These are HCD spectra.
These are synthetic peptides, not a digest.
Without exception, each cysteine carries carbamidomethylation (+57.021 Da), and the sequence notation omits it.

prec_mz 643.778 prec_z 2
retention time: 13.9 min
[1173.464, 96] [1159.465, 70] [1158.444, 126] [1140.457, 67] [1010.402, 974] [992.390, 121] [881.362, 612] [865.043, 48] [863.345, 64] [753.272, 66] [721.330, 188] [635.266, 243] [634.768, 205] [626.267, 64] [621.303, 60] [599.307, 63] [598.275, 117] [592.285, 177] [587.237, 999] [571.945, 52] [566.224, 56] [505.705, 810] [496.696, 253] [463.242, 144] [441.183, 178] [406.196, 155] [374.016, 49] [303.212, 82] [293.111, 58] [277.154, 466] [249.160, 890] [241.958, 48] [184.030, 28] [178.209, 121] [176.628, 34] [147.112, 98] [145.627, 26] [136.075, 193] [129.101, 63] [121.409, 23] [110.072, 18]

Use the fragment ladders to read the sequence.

A neutral mass of 1285.541 Da follows from the precursor at m/z 643.778 with charge 2+.

y series, C-terminal residue first, counted from water plus a proton (19.018):
y1 147.112: +128.094 = K
y2 303.212: +156.100 = R
y3 463.242: +160.030 = C(+57.02)
y4 592.285: +129.043 = E
y5 721.330: +129.045 = E
y6 881.362: +160.032 = C(+57.02)
y7 1010.402: +129.040 = E
y8 1173.464: +163.062 = Y
Last y -> MH+ (whole peptide): 113.08 = L/I

b ions in order from the N-terminus, measured from a proton (1.007):
b2 277.154: +276.147 = a mass that would fit L/I + Y
b3 406.196: +129.042 = E
b4 566.224: +160.028 = C(+57.02)
b? 1140.457: +574.233 = residues left unassigned
Whole peptide (MH+, less water) minus the last b ion: 128.08 = K

The matching sequence is LYECEECRK, which has a calculated mass of 1285.543 Da. The ladders do not distinguish L from I.

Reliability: 99%
Peak identities:
587.237: y8++
1010.402: y7
249.160: a2
505.705: y7++
881.362: y6
277.154: b2
496.696: y7-H2O++
635.266: parent-NH3++
634.768: parent-H2O++
136.075: Imm-Y
721.330: y5
441.183: y6++
592.285: y4
406.196: b3
463.242: y3
992.390: y7-H2O
147.112: y1
1173.464: y8
303.212: y2
1140.457: b8
863.345: y6-H2O
129.101: y1-H2O
293.111: internal YE
566.224: b4